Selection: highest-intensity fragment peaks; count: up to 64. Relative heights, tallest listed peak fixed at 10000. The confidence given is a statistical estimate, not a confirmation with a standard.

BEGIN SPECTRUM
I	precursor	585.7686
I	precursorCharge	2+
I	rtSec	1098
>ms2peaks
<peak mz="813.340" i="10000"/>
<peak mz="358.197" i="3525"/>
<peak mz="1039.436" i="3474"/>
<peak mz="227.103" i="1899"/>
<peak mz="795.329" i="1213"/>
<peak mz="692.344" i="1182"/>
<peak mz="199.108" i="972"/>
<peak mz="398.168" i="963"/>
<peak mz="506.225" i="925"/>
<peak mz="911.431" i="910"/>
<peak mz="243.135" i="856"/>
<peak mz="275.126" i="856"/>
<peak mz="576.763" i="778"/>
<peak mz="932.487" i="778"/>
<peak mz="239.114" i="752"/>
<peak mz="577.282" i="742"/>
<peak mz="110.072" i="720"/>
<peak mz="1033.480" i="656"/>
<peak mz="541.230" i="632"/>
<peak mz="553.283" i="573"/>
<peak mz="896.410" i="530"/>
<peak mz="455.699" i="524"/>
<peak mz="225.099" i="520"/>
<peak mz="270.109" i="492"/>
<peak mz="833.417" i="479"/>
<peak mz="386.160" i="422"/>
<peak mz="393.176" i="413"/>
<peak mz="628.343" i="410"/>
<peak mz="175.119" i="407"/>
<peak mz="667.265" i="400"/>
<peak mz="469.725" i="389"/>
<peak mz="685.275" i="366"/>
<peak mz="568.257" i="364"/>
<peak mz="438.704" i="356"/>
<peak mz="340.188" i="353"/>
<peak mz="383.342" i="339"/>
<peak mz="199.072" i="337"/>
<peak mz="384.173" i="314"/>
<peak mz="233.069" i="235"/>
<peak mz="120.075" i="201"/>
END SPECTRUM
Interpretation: HHEHGSQPEL (prob. 0.99)
Mods: none | Calculated mass: 1169.5214 Da | Mass error: +1.1 ppm | Backbone bonds with an ion: 7 of 9 | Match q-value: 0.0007 | From protein: Gem-associated protein 5 (GEMIN5, Q8TEQ6) | Protein's organism: Homo sapiens | Precursor neutral mass: 1169.523 Da | Order not shown by the fragments: E3-H4, G5-S6
Fragment ions: 110.072 = imm(H), 199.108 = internal PE-28, 227.103 = internal PE, 243.135 = y2-18, 275.126 = b2, 340.188 = y3-18, 358.197 = y3, 386.160 = b3-18, 398.168 = b7-18^2+, 455.699 = b8^2+, 541.230 = b4, 576.763 = p-18^2+, 667.265 = b6-18, 685.275 = b6, 795.329 = b7-18, 813.340 = b7, 896.410 = y8, 1033.480 = y9, 1039.436 = b9

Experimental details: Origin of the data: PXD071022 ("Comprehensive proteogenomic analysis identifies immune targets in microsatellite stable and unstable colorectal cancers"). Sample: Homo sapiens. Sample details: material: primary tumor tissue (colon); clinical group: colorectal adenocarcinoma; extract: HLA class I peptides (W6/32 immunoprecipitation). A protease was not used on the sample before the peptides were measured. Acquisition instrument: Orbitrap Ascend.